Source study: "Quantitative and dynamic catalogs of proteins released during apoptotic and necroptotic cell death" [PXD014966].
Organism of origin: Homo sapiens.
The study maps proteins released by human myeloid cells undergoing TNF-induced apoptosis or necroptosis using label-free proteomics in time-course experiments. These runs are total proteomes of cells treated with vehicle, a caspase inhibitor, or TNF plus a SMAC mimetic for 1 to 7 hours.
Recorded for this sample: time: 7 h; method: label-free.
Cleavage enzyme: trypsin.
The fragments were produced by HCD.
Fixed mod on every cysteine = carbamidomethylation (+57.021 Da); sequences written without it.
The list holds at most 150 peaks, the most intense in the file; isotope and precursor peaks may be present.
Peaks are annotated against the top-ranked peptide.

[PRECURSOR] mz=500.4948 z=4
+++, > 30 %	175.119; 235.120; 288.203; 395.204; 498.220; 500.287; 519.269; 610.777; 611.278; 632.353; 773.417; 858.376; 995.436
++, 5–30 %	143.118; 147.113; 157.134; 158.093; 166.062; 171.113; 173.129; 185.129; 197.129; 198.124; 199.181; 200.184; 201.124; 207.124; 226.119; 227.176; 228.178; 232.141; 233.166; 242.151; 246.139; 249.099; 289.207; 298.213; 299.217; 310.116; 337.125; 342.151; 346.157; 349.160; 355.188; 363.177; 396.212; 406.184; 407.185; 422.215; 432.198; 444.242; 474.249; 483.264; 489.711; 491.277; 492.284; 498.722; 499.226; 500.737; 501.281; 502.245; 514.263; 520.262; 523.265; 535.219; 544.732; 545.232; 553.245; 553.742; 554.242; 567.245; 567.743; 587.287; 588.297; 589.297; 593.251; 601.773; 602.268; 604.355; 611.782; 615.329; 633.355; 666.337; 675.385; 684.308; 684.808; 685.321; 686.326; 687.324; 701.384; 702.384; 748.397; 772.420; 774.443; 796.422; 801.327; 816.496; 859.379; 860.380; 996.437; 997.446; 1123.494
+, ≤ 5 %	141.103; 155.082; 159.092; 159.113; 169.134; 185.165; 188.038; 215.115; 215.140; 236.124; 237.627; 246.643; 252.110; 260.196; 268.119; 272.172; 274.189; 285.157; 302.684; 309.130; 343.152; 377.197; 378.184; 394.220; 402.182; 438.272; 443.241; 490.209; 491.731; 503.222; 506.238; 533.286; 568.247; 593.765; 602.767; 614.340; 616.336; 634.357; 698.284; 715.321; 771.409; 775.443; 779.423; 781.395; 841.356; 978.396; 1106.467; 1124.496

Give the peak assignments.
int. GL-CO at 143.118; y_1-NH3 at 158.093; int. GL at 171.113; y_1 at 175.119; int. PQ-CO at 198.124; int. LL-CO at 199.181; int. LL-CO isotope at 200.184; a_2 at 207.124; y_2-NH3 at 215.115; int. PQ at 226.119; int. LL at 227.176; int. LL isotope at 228.178; y_2 at 232.141; b_2 at 235.120; b_2 isotope at 236.124; int. HN at 252.110; int. NGL at 285.157; int. HNG at 309.130; int. HGD at 310.116; b_3 at 349.160; int. PQH at 363.177; y_3-H2O at 377.197; y_3 at 395.204; b_4 at 406.184; b_4 isotope at 407.185; int. HNGL at 422.215; y_8-NH3(2+) at 489.711; y_8-NH3(2+) isotope at 490.209; a_5 at 491.277; a_5 isotope at 492.284; y_8(2+) at 498.220; y_8(2+) isotope at 498.722; y_8(2+) 2nd isotope at 499.226; b_5-NH3 at 502.245; y_4-NH3 at 506.238; b_5 at 519.269; y_4 at 523.265; y_9-H2O(2+) at 553.245; y_9-NH3(2+) at 553.742; y_9-NH3(2+) isotope at 554.242; y_10-H2O(2+) at 601.773; y_10-NH3(2+) at 602.268; y_10-NH3(2+) isotope at 602.767; a_6 at 604.355; y_10(2+) at 610.777; y_10(2+) isotope at 611.278; y_10(2+) 2nd isotope at 611.782; b_6-H2O at 614.340; b_6-NH3 at 615.329; b_6-NH3 isotope at 616.336; b_6 at 632.353; b_6 isotope at 633.355; b_6 2nd isotope at 634.357; y_11(2+) at 684.308; y_11(2+) isotope at 684.808; y_5 at 686.326; y_5 isotope at 687.324; b_7 at 779.423; y_7-NH3 at 841.356; y_7 at 858.376; y_7 isotope at 859.379; y_7 2nd isotope at 860.380; y_8 at 995.436; y_8 isotope at 996.437; y_8 2nd isotope at 997.446; y_9-NH3 at 1106.467; y_9 at 1123.494; y_9 isotope at 1124.496

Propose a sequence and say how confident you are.
1. PHNGLLFPQHGDYQYGR, probability 99%

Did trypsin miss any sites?
Count: 0.

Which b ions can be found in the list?
b2, b3, b4, b5, b6 and b7.

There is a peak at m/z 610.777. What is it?
m/z 610.777 is identified as y_10(2+), representing the last 10 residues (PQHGDYQYGR), charge 2+.